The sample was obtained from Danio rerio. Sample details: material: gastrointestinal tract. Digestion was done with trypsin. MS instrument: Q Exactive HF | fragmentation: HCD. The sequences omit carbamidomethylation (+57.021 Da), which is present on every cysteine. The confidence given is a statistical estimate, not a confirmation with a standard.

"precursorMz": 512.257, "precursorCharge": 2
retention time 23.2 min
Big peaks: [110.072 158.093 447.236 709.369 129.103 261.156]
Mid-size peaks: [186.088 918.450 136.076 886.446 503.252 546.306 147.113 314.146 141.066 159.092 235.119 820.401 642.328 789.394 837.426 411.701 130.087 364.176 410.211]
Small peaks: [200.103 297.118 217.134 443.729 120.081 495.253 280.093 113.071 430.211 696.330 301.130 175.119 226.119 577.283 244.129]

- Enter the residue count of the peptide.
  The peptide has 8 residues.

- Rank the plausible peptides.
  HPFFGQYK (0.95)

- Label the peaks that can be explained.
  immonium H at 110.072, immonium F at 120.081, y1-18 at 129.103, y1-17 at 130.087, immonium Y at 136.076, y1 at 147.113, b2 at 235.119, b3-18 at 364.176, y7(2+) at 443.729, y4 at 495.253, prec-18(2+) at 503.252, y5 at 642.328, b6-18 at 696.330, y6 at 789.394, y7 at 886.446
Likely co-fragmented peptide: NAQYVWNK/2 at m/z 511.76, with b2 at 186.088, y2 at 261.156, b3 at 314.146, y3 at 447.236, y4 at 546.306, y5 at 709.369, y6 at 837.426